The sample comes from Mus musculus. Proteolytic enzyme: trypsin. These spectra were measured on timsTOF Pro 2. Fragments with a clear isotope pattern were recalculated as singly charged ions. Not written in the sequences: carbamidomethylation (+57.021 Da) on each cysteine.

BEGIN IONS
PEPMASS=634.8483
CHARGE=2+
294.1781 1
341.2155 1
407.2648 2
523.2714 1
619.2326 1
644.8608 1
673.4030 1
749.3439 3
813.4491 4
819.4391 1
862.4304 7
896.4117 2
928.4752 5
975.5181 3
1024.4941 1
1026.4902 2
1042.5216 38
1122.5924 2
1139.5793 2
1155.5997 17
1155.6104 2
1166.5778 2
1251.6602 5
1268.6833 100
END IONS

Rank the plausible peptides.
1) IINDYKDIFK (confident, 99%)

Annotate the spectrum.
294.1781 y(2), 341.2155 b(3), 407.2648 y(3), 813.4491 y(6), 862.4304 b(7), 928.4752 y(7), 975.5181 b(8), 1024.4941 y(8)-18, 1042.5216 y(8), 1122.5924 b(9), 1155.5997 y(9), 1268.6833 prec

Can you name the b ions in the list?
b3, b7, b8 and b9.

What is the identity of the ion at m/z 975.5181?
The peak at m/z 975.5181 is assigned to b(8), which represents the first 8 residues (IINDYKDI), charge 1+.

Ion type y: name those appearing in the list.
y2, y3, y6, y7, y8 and y9.